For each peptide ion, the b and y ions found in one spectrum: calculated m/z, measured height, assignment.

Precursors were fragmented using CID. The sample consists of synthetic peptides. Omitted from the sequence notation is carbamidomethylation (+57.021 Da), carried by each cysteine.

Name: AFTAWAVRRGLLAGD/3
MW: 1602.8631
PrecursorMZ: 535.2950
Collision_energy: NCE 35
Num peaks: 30
191.066 14 y2
219.113 12 b2
262.103 2 y3
320.160 3 b3
351.201 1 y7++
375.187 2 y4
391.198 2 b4
429.251 6 y8++
452.245 1 b8++
478.785 4 y9++
488.271 1 y5
514.304 9 y10++
530.296 1 b9++
545.293 1 y6
577.277 1 b5
607.344 32 y11++
615.349 6 b11++
642.862 23 y12++
648.314 1 b6
671.891 9 b12++
693.386 100 y13++
701.394 1 y7
707.409 33 b13++
735.920 35 b14++
747.382 1 b7
766.920 6 y14++
857.495 1 y8
903.484 1 b8
956.564 1 y9
1116.606 1 b10

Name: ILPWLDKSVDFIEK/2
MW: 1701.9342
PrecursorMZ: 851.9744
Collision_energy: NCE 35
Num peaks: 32
276.155 1 y2
324.228 1 b3
389.239 1 y3
419.221 1 y7++
483.269 1 y8++
510.307 1 b4
526.811 1 b9++
536.308 9 y4
584.324 1 b10++
597.324 1 y10++
623.392 1 b5
651.335 2 y5
657.858 1 b11++
690.364 2 y11++
738.890 100 y12++
750.403 1 y6
778.922 1 b13++
795.432 4 y13++
837.435 5 y7
866.513 1 b7
953.545 1 b8
965.530 5 y8
1052.614 1 b9
1080.557 5 y9
1167.641 7 b10
1193.641 4 y10
1314.709 1 b11
1379.721 1 y11
1427.793 2 b12
1476.773 3 y12
1556.836 1 b13
1589.857 1 y13

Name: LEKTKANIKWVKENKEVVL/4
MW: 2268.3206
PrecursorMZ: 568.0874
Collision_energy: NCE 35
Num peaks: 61
186.118 1 b3++
224.474 1 b6+++
231.170 6 y2
243.134 10 b2
262.489 1 b7+++
294.192 1 y5++
300.689 1 b5++
320.190 1 y8+++
330.239 2 y3
336.208 1 b6++
351.213 1 y6++
353.213 1 y9+++
371.229 2 b3
393.229 3 b7++
415.240 1 y10+++
415.735 1 y7++
437.931 3 b11+++
457.938 2 y11+++
459.281 2 y4
472.277 3 b4
479.782 2 y8++
480.629 23 b12+++
495.633 2 y12+++
513.819 16 b9++
533.647 2 y13+++
561.658 1 b14+++
587.376 1 y5
600.024 16 y15+++
600.372 12 b5
604.356 12 b15+++
606.859 7 b10++
622.356 11 y10++
633.707 31 y16+++
647.370 28 b16+++
656.393 18 b11++
671.409 14 b6
676.405 100 y17+++
686.403 12 y11++
701.419 12 y6
713.416 2 b18+++
719.419 28 y18+++
720.440 29 b12++
742.945 4 y12++
785.452 15 b7
799.967 1 y13++
830.462 6 y7
835.485 10 y14++
841.983 3 b14++
898.536 8 b8
899.533 10 y15++
906.031 2 b15++
950.057 8 y16++
958.557 2 y8
970.552 3 b16++
1020.086 2 b17++
1026.631 1 b9
1057.625 1 y9
1069.620 1 b18++
1212.710 1 b10
1243.704 1 y10
1311.778 1 b11

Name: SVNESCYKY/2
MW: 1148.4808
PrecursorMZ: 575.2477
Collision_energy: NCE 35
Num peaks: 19
182.081 17 y1
187.108 14 b2
301.151 5 b3
310.176 19 y2
317.139 1 y4++
430.193 13 b4
473.239 18 y3
482.197 44 y7++
484.711 21 b8++
517.225 6 b5
531.732 2 y8++
633.270 12 y4
677.256 5 b6
720.302 39 y5
840.319 24 b7
849.345 17 y6
963.388 100 y7
968.414 50 b8
1062.456 1 y8

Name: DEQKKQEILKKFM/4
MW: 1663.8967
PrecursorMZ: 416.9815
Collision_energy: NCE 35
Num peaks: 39
150.058 7 y1
185.110 7 y4+++
210.447 1 b5+++
213.114 1 y3++
245.077 22 b2
251.119 1 b4++
260.500 1 y6+++
296.147 1 b7+++
297.127 8 y2
315.166 1 b5++
371.536 2 b9+++
373.135 7 b3
388.898 30 y9+++
390.246 24 y6++
414.235 1 b10+++
425.222 22 y3
431.597 11 y10+++
454.767 7 y7++
474.283 100 y11+++
500.259 75 b8++
518.797 19 y8++
553.317 27 y4
556.801 3 b9++
582.844 6 y9++
620.848 8 b10++
629.325 5 b5
646.892 4 y10++
666.401 12 y5
684.896 9 b11++
710.921 1 y11++
757.384 1 b6
758.430 1 b12++
775.442 1 y12++
779.485 2 y6
886.427 1 b7
908.527 1 y7
999.511 1 b8
1036.586 1 y8
1112.595 1 b9

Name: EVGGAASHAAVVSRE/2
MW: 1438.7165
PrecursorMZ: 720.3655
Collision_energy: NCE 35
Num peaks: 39
229.118 1 b2
286.140 1 b3
304.162 4 y2
343.161 2 b4
355.167 1 b8++
366.206 1 y7++
391.194 30 y3
414.198 3 b5
426.204 1 b10++
434.735 8 y8++
475.738 1 b11++
478.251 6 y9++
485.235 3 b6
490.262 58 y4
513.770 10 y10++
525.272 1 b12++
549.289 8 y11++
568.788 1 b13++
572.267 2 b7
577.799 16 y12++
589.330 34 y5
606.310 100 y13++
646.839 36 b14++
655.844 34 y14++
660.367 49 y6
709.326 3 b8
731.405 55 y7
780.363 22 b9
851.401 17 b10
868.464 54 y8
950.469 33 b11
955.496 64 y9
1026.533 40 y10
1049.537 20 b12
1097.570 5 y11
1136.569 3 b13
1154.591 3 y12
1211.613 14 y13
1292.671 1 b14

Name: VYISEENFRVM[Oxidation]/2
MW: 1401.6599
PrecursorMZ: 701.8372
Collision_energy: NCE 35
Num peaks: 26
263.139 39 b2
265.122 27 y2
341.671 1 y5++
376.223 19 b3
406.192 1 y6++
421.223 69 y3
463.255 8 b4
470.713 2 y7++
514.229 4 y8++
568.291 36 y4
569.780 12 b9++
570.771 60 y9++
592.298 12 b5
619.314 7 b10++
652.303 14 y10++
682.334 43 y5
721.340 9 b6
811.377 54 y6
835.383 11 b7
940.419 32 y7
982.452 23 b8
1027.451 100 y8
1138.553 43 b9
1140.535 40 y9
1237.621 30 b10
1303.599 1 y10

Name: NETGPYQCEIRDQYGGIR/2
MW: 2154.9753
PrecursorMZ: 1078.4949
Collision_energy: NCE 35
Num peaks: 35
345.140 1 b3
345.224 1 y3
402.162 3 b4
402.246 3 y4
499.215 1 b5
539.294 2 y9++
565.309 5 y5
662.278 2 b6
674.801 1 b11++
683.830 2 y11++
693.368 94 y6
732.315 1 b12++
747.860 4 y12++
790.337 6 b7
796.344 1 b13++
808.395 17 y7
829.391 1 y13++
934.897 4 b16++
950.367 2 b8
964.496 2 y8
1077.580 1 y9
1079.410 1 b9
1206.623 1 y10
1348.595 11 b11
1366.653 11 y11
1463.622 100 b12
1494.712 1 y12
1591.681 4 b13
1657.775 1 y13
1754.744 4 b14
1754.828 4 y14
1811.765 2 b15
1811.849 2 y15
1868.787 2 b16
1981.871 8 b17

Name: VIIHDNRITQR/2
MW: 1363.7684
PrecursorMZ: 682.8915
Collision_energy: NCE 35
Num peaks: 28
213.160 6 b2
303.178 4 y2
326.244 3 b3
337.209 1 y5++
346.690 1 b6++
394.230 41 y6++
404.225 10 y3
424.741 2 b7++
451.744 8 y7++
463.303 11 b4
481.283 7 b8++
517.309 18 y4
520.273 21 y8++
531.806 1 b9++
576.815 33 y9++
578.330 76 b5
595.836 7 b10++
633.357 9 y10++
673.410 65 y5
692.373 2 b6
787.453 100 y6
848.474 12 b7
902.480 10 y7
961.558 8 b8
1039.539 3 y8
1062.605 3 b9
1152.623 1 y9
1190.664 29 b10

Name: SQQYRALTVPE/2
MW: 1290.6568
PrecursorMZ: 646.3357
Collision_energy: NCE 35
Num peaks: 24
216.098 1 b2
245.113 46 y2
344.156 5 b3
344.182 5 y3
393.229 1 y7++
424.225 1 b7++
445.229 2 y4
474.749 1 b8++
474.761 1 y8++
507.220 1 b4
524.283 9 b9++
538.790 1 y9++
558.313 1 y5
572.809 3 b10++
629.350 1 y6
663.321 1 b5
734.358 1 b6
785.452 1 y7
847.442 6 b7
948.490 7 b8
948.515 7 y8
1047.558 100 b9
1076.573 1 y9
1144.611 1 b10

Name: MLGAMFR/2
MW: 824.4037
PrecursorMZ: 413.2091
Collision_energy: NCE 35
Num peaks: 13
175.119 1 y1
245.132 32 b2
291.147 1 y5++
302.153 2 b3
322.187 2 y2
347.689 1 y6++
373.190 4 b4
453.228 7 y3
504.231 1 b5
524.265 3 y4
581.286 100 y5
651.299 1 b6
694.370 12 y6

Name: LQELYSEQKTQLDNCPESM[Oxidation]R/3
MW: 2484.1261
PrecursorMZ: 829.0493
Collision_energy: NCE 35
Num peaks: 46
242.150 5 b2
318.145 1 y5++
322.154 1 y2
371.193 8 b3
398.160 4 y6++
409.186 4 y3
455.181 14 y7++
484.277 15 b4
512.695 6 y8++
560.288 6 b9++
569.237 17 y9++
610.812 5 b10++
633.266 4 y10++
635.282 50 y5
647.340 11 b5
674.841 14 b11++
683.790 10 y11++
731.383 14 b12++
734.372 5 b6
747.837 12 y12++
788.896 18 b13++
795.312 28 y6
811.867 100 y13++
845.918 7 b14++
863.415 7 b7
909.355 18 y7
919.904 54 y15++
925.933 26 b15++
974.459 3 b16++
991.473 5 b8
1001.436 65 y16++
1024.382 31 y8
1038.981 9 b17++
1082.497 2 b18++
1119.568 6 b9
1137.466 11 y9
1156.015 5 b19++
1186.528 6 y19++
1220.616 4 b10
1265.525 2 y10
1348.674 6 b11
1366.573 2 y11
1461.758 3 b12
1494.667 1 y12
1576.785 2 b13
1690.828 1 b14